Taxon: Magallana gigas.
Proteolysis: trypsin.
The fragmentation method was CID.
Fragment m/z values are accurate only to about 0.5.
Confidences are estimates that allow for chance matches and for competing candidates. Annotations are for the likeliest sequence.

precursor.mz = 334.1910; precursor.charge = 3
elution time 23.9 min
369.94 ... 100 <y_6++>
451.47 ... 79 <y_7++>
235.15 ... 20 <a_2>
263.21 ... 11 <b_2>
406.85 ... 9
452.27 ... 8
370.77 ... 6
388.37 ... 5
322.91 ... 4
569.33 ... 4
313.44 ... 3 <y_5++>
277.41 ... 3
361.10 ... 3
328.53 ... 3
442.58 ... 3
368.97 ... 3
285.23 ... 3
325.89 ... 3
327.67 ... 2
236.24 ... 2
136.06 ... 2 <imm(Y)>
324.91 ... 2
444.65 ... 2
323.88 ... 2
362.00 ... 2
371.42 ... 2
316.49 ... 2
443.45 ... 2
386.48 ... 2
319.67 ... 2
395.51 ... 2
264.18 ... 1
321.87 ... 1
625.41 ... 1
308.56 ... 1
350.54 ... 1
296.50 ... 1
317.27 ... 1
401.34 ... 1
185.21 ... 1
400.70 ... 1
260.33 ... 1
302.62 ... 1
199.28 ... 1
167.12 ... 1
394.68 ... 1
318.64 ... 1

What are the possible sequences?
VYLNNHLK [99%]

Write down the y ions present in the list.
y5, y6 and y7.

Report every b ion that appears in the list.
b2.